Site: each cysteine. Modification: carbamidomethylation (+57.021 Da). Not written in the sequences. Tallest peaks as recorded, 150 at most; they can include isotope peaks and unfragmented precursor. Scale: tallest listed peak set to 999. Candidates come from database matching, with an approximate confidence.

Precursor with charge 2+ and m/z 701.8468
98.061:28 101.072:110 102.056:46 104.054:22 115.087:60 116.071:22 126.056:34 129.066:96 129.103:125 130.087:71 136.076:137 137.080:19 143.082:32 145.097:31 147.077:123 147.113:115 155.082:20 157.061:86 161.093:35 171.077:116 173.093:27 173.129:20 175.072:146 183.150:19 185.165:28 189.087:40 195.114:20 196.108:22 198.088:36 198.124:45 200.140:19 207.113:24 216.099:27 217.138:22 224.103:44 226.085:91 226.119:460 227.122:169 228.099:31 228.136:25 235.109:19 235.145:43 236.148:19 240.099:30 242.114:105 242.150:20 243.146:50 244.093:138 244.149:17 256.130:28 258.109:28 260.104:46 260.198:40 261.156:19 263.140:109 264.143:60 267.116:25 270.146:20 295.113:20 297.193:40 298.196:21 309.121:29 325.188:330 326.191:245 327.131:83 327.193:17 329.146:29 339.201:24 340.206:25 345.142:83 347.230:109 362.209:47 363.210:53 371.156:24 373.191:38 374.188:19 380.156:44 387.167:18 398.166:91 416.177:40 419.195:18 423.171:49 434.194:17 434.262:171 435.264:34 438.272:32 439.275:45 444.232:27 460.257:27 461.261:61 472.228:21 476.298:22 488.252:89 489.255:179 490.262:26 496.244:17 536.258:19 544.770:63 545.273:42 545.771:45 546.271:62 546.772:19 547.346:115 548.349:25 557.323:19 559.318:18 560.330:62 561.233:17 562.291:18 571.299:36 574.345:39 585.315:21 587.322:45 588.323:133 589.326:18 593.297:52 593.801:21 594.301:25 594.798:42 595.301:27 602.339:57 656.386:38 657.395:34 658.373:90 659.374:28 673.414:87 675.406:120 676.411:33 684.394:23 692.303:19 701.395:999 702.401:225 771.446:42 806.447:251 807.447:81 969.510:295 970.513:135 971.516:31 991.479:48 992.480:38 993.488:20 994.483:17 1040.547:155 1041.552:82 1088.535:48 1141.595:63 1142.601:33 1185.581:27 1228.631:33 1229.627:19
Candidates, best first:
  SSSTAFM(+15.99)QLSSLK - 0.99
Mass error: -1.4 ppm | Explained intensity: 28% | Measured neutral mass: 1401.679 Da
Labelled peaks: imm Q (101.072); imm M (104.054); y1-18 (129.103); y1-17 (130.087); a2 (147.077); y1 (147.113); b2-18 (157.061); b2 (175.072); b3-18 (244.093); y2 (260.198); b4-18 (345.142); y3 (347.230); b5-18 (416.177); int FM(+15.99)Q (423.171); b5 (434.194); y4 (434.262); y4 isotope (435.264); int FM(+15.99)QL (536.258); y5 (547.346); y5 isotope (548.349); y10-18^2+ (562.291); y10^2+ (571.299); y6-17 (658.373); y6-17 isotope (659.374); y6 (675.406); y6 isotope (676.411); y8 (969.510); y8 isotope (970.513); y8 2nd isotope (971.516); y9 (1040.547); y9 isotope (1041.552); y10 (1141.595); y10 isotope (1142.601); y11 (1228.631); y11 isotope (1229.627)

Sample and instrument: Enzymatic digestion was performed using trypsin. Spectra were recorded on Q Exactive HF using HCD fragmentation.